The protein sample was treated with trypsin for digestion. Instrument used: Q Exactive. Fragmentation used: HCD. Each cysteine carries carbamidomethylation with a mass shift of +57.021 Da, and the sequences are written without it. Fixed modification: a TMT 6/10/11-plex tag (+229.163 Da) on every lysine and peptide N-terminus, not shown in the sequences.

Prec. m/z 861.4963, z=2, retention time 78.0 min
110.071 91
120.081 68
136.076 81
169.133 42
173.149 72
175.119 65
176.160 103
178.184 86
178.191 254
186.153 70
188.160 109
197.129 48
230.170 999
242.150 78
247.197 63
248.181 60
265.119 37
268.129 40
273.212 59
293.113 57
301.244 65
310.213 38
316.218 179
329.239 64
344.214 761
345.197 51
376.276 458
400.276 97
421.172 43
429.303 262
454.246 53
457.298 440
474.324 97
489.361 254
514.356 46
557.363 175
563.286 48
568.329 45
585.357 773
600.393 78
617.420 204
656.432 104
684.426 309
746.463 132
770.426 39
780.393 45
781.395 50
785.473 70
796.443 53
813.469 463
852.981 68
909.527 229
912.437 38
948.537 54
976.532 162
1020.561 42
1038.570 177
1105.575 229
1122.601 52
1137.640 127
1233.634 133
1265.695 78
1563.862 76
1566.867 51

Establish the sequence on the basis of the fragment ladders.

From precursor m/z 861.4963 and charge 2+, the neutral mass comes to 1720.978 Da.

y series (read from the C-terminus; start 19.018, water plus a proton):
y1 376.276: +357.258 = K(+229.16)
y2 489.361: +113.085 = L/I
y3 617.420: +128.059 = Q
y4 746.463: +129.043 = E
y5 909.527: +163.064 = Y
y6 1038.570: +129.043 = E
y7 1137.640: +99.070 = V
y8 1265.695: +128.055 = Q
The last y ion falls 456.29 short of MH+, which corresponds to possibly A + R, or L/I + N, or Q + V, after taking off the terminal +229.16 (order not shown)

b series, N-terminal residue first, counted from a proton (1.007):
b1 344.214: +343.207 = N with the terminal +229.16
b2 457.298: +113.084 = L/I
b3 585.357: +128.059 = Q
b4 684.426: +99.069 = V
b5 813.469: +129.043 = E
b6 976.532: +163.063 = Y
b7 1105.575: +129.043 = E
b8 1233.634: +128.059 = Q
Step from the last b ion to MH+ less water: 470.34 = possibly K(+229.16) + L/I (order not shown)

The match is the peptide NLQVEYEQLK. Its calculated mass is 1720.977 Da. The mass differences alone cannot distinguish L from I.

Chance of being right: 99%
Fragment ions: 136.076 imm. Y; 230.170 intact tag; 242.150 internal LQ; 265.119 internal EY-CO; 293.113 internal EY; 316.218 a1; 344.214 b1; 376.276 y1; 421.172 internal YEQ; 429.303 a2; 457.298 b2; 489.361 y2; 557.363 a3; 568.329 b3-NH3; 585.357 b3; 600.393 y3-NH3; 617.420 y3; 656.432 a4; 684.426 b4; 746.463 y4; 785.473 a5; 796.443 b5-NH3; 813.469 b5; 852.981 precursor-NH3²⁺; 909.527 y5; 948.537 a6; 976.532 b6; 1020.561 y6-H2O; 1038.570 y6; 1105.575 b7; 1137.640 y7; 1233.634 b8; 1265.695 y8